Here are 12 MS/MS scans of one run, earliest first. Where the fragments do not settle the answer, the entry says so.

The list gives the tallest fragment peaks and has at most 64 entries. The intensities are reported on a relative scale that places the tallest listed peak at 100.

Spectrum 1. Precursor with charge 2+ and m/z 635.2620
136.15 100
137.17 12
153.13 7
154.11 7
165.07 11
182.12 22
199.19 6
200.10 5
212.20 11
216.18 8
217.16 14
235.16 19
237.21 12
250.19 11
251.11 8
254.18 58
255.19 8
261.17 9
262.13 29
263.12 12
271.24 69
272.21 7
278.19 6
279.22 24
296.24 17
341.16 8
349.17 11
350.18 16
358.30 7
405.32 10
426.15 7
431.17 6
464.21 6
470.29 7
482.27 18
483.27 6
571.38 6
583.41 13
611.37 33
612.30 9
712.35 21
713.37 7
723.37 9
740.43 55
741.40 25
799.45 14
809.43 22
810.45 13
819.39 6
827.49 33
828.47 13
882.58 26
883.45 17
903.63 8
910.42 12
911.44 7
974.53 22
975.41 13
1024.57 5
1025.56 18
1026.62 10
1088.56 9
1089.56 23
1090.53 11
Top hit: NRPNEESM[Oxidation]NY
Certainty: 0.99
Calculated mass: 1268.5092 Da
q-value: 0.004
Order taken from the database: N1-R2, P3-N4
Ions assigned:
136.15,Imm-Y
182.12,y1
254.18,b2-NH3
271.24,b2
278.19,y2-H2O
279.22,y2-NH3
296.24,y2
350.18,b3-H2O
426.15,y3-NH3
464.21,b4-H2O
482.27,b4
483.27,b4 13C
583.41,a5
611.37,b5
612.30,b5 13C
723.37,b6-NH3
740.43,b6
741.40,b6 13C
799.45,a7
809.43,b7-H2O
827.49,b7
828.47,b7 13C
974.53,b8
975.41,b8 13C
1088.56,b9

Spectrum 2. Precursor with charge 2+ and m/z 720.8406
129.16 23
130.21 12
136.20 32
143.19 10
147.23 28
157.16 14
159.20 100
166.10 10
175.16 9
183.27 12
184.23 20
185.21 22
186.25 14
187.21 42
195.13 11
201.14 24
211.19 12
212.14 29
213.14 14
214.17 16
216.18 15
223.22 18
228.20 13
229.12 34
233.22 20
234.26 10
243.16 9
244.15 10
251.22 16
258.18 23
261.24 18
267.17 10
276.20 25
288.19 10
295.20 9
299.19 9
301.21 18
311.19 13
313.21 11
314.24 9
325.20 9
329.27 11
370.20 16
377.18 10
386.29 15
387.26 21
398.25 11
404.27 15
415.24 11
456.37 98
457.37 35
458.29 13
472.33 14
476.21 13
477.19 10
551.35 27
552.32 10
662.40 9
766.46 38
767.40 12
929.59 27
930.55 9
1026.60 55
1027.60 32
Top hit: SVNNPYSQFQEK
Certainty: 0.99
Calculated mass: 1439.6681 Da
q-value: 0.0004
Order taken from the database: S1-V2, S7-Q8
Ions assigned:
129.16,y1-H2O
136.20,Imm-Y
147.23,y1
159.20,a2
187.21,b2
276.20,y2
301.21,b3
386.29,y3-H2O
387.26,a4 or y3-NH3
398.25,b4-NH3
404.27,y3
415.24,b4
456.37,y7-H2O^2+
551.35,y4
552.32,y4 13C
662.40,y5-NH3
766.46,y6
767.40,y6 13C
929.59,y7
930.55,y7 13C
1026.60,y8
1027.60,y8 13C

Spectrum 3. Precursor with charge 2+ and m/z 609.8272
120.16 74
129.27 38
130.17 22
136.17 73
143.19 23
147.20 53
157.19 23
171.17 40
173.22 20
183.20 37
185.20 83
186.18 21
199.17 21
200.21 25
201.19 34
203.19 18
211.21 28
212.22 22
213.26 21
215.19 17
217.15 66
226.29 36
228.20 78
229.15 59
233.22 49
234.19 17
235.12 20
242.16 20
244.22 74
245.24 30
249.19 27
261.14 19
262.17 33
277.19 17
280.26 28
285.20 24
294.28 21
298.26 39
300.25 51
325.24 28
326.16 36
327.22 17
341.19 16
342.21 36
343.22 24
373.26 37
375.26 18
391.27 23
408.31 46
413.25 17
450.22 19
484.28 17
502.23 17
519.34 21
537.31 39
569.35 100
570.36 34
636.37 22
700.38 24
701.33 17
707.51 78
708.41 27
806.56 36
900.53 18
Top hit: INNAVAVENFK
Certainty: 0.99
Calculated mass: 1217.6404 Da
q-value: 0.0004
Order taken from the database: I1-N2
Ions assigned:
120.16,Imm-F
129.27,y1-H2O
147.20,y1
200.21,a2
211.21,b2-NH3
228.20,b2
277.19,y2-NH3
294.28,y2
325.24,b3-NH3
342.21,b3
391.27,y3-NH3
408.31,y3
413.25,b4
519.34,y4-H2O
537.31,y4
636.37,y5
707.51,y6
708.41,y6 13C
806.56,y7

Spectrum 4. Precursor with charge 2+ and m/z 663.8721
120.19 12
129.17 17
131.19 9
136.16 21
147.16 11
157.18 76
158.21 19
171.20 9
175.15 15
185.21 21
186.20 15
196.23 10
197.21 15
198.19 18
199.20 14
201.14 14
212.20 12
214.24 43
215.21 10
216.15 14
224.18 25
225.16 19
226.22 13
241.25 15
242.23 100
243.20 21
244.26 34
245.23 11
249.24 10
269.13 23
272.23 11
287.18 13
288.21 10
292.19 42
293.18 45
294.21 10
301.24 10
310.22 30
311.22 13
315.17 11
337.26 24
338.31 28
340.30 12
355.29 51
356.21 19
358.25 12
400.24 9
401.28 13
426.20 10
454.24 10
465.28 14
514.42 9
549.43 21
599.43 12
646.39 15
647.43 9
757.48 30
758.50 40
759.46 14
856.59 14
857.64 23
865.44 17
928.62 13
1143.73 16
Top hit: ALGGTAVGTGLNAPK
Certainty: 0.99
Calculated mass: 1325.7303 Da
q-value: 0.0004
Order taken from the database: A1-L2, G4-T5, G8-T9, G10-N12
Ions assigned:
129.17,y1-H2O
147.16,y1
157.18,a2
185.21,b2
214.24,a3
224.18,b3-H2O
242.23,b3
244.26,y2
315.17,y3
400.24,b5
599.43,y6
757.48,y8
856.59,y9

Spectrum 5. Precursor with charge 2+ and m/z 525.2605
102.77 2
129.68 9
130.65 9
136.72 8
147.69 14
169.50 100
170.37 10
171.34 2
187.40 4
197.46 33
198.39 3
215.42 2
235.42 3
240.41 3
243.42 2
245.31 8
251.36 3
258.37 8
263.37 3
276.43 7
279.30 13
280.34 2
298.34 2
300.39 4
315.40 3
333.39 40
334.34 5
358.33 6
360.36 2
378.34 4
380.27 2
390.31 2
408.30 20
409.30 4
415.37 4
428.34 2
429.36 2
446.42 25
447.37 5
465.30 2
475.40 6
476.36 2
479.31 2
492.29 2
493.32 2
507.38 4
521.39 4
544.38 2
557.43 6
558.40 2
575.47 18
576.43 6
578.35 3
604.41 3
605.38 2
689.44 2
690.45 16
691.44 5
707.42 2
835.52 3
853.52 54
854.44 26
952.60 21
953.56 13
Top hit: PVYDELGEK
Certainty: 0.99
Calculated mass: 1048.5077 Da
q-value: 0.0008
Order taken from the database: E8-K9
Ions assigned:
197.46,b2
258.37,y2-H2O
276.43,y2
279.30,y5-H2O^2+
315.40,y3-H2O
333.39,y3
360.36,b3
429.36,y4-NH3
446.42,y4
475.40,b4
476.36,b4 13C
557.43,y5-H2O
575.47,y5
604.41,b5
690.45,y6
691.44,y6 13C
835.52,y7-H2O
853.52,y7
854.44,y7 13C
952.60,y8
953.56,y8 13C

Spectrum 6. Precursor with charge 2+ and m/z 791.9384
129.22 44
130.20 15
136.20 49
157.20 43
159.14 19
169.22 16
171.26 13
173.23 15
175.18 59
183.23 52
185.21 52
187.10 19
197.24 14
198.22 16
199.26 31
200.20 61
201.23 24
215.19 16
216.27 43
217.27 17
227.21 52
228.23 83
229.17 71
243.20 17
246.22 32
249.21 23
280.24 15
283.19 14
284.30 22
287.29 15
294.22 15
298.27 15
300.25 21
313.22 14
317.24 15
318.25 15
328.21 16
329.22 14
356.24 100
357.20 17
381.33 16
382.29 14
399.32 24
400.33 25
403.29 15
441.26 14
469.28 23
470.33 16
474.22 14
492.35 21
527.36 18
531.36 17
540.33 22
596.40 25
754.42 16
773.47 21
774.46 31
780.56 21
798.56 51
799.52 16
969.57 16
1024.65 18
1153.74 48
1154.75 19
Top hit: ALSKPVTTPEEIAQV
Certainty: 0.99
Calculated mass: 1581.8614 Da
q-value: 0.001
Order taken from the database: A1-L2, S3-K4, P5-V6, P9-E10, Q14-V15
Ions assigned:
157.20,a2
185.21,b2
228.23,y2-H2O
246.22,y2
300.25,y3-NH3
317.24,y3
400.33,b4
469.28,a5
596.40,b6
780.56,b8-H2O
798.56,b8
799.52,b8 13C
969.57,y9-H2O
1024.65,b10
1153.74,b11
1154.75,b11 13C

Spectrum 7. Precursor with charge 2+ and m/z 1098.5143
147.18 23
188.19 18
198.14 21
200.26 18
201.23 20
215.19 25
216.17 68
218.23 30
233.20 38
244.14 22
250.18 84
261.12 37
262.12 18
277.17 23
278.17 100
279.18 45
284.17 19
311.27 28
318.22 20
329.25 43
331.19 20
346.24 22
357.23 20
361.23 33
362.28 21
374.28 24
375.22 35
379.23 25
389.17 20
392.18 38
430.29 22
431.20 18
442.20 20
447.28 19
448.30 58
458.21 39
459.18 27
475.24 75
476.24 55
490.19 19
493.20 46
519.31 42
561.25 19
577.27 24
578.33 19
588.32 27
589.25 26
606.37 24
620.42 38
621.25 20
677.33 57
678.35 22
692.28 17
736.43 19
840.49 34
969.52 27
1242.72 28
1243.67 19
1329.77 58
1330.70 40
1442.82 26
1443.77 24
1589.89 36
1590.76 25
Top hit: NYNTLFISGTDEYGTATEAK via the M+1 peak
Certainty: 0.99
Calculated mass: 2194.0066 Da
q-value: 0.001
Order taken from the database: N1-Y2, G9-D11, T17-E18
Ions assigned:
147.18,y1
200.26,y2-H2O
201.23,y2-NH3
218.23,y2
250.18,a2
261.12,b2-NH3
278.17,b2
329.25,y3-H2O
374.28,b3-H2O
375.22,b3-NH3
392.18,b3
430.29,y4-H2O
448.30,y4
475.24,b4-H2O
493.20,b4
519.31,y5
588.32,b5-H2O
606.37,b5
620.42,y6
621.25,y6 13C
677.33,y7
678.35,y7 13C
736.43,b6-NH3
840.49,y8
969.52,y9
1242.72,y12
1243.67,y12 13C
1329.77,y13
1330.70,y13 13C
1442.82,y14
1443.77,y14 13C
1589.89,y15
1590.76,y15 13C

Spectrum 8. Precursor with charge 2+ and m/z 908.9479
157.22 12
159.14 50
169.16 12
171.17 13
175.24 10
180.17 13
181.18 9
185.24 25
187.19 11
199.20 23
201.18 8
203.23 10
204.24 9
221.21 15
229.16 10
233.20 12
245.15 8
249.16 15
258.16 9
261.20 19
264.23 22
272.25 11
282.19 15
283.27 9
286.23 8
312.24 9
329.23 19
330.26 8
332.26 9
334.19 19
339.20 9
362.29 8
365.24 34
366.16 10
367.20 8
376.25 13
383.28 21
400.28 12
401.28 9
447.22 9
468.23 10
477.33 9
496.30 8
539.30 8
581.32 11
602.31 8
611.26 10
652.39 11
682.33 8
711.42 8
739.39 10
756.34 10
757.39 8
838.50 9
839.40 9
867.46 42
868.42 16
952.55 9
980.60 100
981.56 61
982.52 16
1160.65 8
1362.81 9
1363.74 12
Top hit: AAWASDHQLPTTTFLAS
Certainty: 0.80
Next best: another sequence or form, probability 0.20
Ions assigned:
159.14,Imm-W
272.25,y3-H2O
329.23,b3
400.28,b4
602.31,b6
711.42,a7
739.39,b7
867.46,b8
868.42,b8 13C
980.60,b9
981.56,b9 13C
1160.65,b11-H2O
1362.81,b13-H2O
1363.74,b13-NH3

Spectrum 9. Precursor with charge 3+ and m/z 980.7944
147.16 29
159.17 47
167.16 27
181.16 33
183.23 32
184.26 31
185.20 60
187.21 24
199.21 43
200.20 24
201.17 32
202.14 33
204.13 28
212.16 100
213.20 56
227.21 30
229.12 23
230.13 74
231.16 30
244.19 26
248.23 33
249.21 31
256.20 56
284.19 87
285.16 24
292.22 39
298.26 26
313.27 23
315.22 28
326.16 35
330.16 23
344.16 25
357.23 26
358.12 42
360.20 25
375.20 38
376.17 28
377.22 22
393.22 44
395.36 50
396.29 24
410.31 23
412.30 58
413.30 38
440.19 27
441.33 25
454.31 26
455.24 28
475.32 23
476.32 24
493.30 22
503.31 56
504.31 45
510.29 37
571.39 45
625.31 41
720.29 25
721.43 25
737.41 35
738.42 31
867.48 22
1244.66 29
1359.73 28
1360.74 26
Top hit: QTYQPWKPNNPNLDFTEEIDDFTK
Certainty: 0.90
Calculated mass: 2939.3614 Da
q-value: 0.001
Order taken from the database: Q1-T2, Q4-L13, F15-E17
Ions assigned:
147.16,y1
159.17,Imm-W
202.14,a2
212.16,b2-H2O
230.13,b2
248.23,y2
313.27,y5^2+
375.20,b3-H2O
393.22,b3
395.36,y3
493.30,y4-NH3 or a4
503.31,b4-H2O
510.29,y4
625.31,y5
721.43,y6-NH3
738.42,y6
867.48,y7
1244.66,y10
1359.73,y11
1360.74,y11 13C

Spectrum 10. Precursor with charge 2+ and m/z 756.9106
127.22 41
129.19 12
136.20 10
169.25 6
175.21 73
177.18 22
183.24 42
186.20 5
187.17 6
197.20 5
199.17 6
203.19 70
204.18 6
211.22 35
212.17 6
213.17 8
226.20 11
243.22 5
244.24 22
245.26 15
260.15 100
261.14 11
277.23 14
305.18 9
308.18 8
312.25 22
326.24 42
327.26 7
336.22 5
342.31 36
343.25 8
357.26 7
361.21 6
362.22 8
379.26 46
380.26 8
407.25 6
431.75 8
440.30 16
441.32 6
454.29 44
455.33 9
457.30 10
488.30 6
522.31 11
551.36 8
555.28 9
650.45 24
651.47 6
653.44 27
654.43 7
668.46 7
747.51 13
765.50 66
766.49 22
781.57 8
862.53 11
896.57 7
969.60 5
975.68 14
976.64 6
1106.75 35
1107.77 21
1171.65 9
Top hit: AMGFPLDKPVDPLL
Certainty: 0.99
Calculated mass: 1511.8058 Da
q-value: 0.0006
Order taken from the database: A1-M2, P5-L6, P9-V10
Ions assigned:
175.21,a2
203.19,b2
245.26,y2
260.15,b3
342.31,y3
379.26,a4
407.25,b4
457.30,y4
653.44,y6
654.43,y6 13C
781.57,y7
896.57,y8
1106.75,y10
1107.77,y10 13C
1171.65,b11

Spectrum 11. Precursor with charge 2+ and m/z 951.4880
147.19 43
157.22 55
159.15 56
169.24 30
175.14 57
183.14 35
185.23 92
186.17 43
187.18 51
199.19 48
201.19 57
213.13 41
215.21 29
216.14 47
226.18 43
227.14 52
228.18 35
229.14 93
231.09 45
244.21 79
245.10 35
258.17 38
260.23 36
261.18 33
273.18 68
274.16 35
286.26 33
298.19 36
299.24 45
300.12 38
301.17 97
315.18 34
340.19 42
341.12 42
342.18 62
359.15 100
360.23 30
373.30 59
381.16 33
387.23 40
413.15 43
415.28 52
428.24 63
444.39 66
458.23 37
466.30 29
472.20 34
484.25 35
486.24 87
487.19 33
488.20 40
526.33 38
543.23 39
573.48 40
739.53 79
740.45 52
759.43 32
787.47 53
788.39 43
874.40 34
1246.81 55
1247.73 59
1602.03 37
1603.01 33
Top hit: LANEDLGDSLDSVEALIK
Certainty: 0.99
Calculated mass: 1900.9630 Da
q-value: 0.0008
Order taken from the database: L1-A2, G7-L10, S12-V13
Ions assigned:
147.19,y1
157.22,a2
185.23,b2
260.23,y2
299.24,b3
373.30,y3
428.24,b4
444.39,y4
543.23,b5
573.48,y5
759.43,y7
874.40,y8
1246.81,y12

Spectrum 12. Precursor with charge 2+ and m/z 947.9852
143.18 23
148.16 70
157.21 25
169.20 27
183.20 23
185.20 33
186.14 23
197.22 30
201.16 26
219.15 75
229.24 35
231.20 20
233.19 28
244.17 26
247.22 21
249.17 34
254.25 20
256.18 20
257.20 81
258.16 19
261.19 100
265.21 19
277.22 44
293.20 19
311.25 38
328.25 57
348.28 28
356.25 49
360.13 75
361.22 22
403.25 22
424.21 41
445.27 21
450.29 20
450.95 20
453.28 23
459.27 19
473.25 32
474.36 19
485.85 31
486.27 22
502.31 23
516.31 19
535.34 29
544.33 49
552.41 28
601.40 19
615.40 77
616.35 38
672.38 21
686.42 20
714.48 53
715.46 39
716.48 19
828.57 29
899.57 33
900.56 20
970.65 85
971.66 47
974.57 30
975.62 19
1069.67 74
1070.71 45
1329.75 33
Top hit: VGAGAPVYLAAVMEYLAAE
Certainty: 0.99
Calculated mass: 1893.9546 Da
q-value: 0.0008
Order taken from the database: V1-G2, A3-A5, Y8-L9, M13-E14, L16-A17
Ions assigned:
148.16,y1
157.21,b2
201.16,y2-H2O
219.15,y2
257.20,a4
328.25,a5
356.25,b5
403.25,y4
453.28,b6
552.41,b7
828.57,b9
899.57,b10
900.56,b10 13C
970.65,b11
971.66,b11 13C
1069.67,b12
1070.71,b12 13C
1329.75,b14

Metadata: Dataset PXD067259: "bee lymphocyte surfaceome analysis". The biological source of the sample is Apis mellifera. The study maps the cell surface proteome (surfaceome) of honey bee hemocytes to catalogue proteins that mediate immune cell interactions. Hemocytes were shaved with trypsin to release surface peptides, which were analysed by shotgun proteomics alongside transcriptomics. The protein sample was treated with trypsin for digestion. Which instrument and fragmentation? Orbitrap Exploris 240 and HCD. Fragment m/z values are accurate only to about 0.5.